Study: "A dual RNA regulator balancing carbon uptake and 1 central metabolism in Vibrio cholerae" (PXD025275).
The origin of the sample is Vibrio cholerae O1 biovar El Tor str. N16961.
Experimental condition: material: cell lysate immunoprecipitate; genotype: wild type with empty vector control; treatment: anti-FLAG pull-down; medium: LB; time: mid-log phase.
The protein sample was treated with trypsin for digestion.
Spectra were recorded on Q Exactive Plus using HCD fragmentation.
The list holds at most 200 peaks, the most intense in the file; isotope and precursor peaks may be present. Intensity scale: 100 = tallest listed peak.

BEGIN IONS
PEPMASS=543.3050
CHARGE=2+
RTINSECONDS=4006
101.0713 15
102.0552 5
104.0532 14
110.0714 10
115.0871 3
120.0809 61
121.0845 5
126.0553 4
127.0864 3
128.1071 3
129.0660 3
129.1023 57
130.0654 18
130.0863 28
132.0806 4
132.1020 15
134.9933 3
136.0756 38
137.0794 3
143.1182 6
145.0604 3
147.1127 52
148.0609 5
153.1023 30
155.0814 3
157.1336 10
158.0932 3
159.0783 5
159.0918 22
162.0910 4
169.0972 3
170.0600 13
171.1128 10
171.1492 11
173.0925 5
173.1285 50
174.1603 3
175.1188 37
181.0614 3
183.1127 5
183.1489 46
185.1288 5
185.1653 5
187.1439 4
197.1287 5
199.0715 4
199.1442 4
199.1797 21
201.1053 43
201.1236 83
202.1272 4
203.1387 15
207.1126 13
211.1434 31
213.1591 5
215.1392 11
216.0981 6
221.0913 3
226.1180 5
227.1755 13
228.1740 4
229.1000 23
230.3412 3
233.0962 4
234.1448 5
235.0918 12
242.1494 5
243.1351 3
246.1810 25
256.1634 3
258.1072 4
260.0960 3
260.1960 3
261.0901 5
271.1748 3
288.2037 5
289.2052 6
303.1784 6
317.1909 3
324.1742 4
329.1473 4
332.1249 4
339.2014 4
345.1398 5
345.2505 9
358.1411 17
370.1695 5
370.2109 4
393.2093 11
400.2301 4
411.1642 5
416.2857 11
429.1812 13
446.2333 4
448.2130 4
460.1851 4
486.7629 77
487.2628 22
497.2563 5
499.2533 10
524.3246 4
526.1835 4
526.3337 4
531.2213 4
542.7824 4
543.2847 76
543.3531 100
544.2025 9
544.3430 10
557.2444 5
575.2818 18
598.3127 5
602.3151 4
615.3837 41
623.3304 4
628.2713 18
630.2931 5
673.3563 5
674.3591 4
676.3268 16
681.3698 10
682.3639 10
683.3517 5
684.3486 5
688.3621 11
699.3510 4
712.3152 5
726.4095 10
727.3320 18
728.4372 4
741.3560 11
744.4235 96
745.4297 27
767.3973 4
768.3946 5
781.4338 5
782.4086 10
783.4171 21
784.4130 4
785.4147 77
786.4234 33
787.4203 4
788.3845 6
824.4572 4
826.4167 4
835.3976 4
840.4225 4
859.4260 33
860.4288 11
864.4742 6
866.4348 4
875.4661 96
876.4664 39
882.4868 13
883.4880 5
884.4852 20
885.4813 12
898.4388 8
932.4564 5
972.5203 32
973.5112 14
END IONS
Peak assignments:
| m/z | ion |
|---|---|
| 147.11 | y(1) +K |
| 246.18 | y(2) +V |
| 345.25 | y(3) +V |
| 416.29 | y(4) +A |
| 615.38 | y(6) +AQ |
| 744.42 | y(7) +E |
| 875.47 | y(8) +M |
| 972.52 | y(9) +P |
| 486.76 | y(9)++ |
| 211.14 | b(2) +LP |
| 741.36 | b(7) |
| 840.42 | b(8) +V |
| 129.10 | y(1)-H2O |
| 130.09 | y(1)-NH3 |
| 726.41 | y(7)-H2O |
| 324.17 | b(3)-H2O |
| 183.15 | a(2) |
| 329.15 | int. EAQ |
| 332.12 | int. MEA |
| 358.14 | int. PME |
| 370.21 | int. AQAV |
| 429.18 | int. PMEA |
| 460.19 | int. MEAQ |
| 628.27 | int. PMEAQA |
| 101.07 | Q immonium |
| 102.06 | E immonium |
| 104.05 | M immonium |
| 487.26 | y(9)++ 13C |
| 745.43 | y(7) 13C |
| 876.47 | y(8) 13C |
What it could be:
  LPMEAQAVVK: 99%
Modified residues: none; Elemental formula: C48H84N12O14S; Error: +0.4 ppm; Share of listed intensity explained: 36%; Backbone bonds with an ion: 8 of 9; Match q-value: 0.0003; From protein: Ribonuclease HII (rnhB, P52021); Protein positions: 124-133; Species: Vibrio cholerae; Measured neutral mass: 1084.595 Da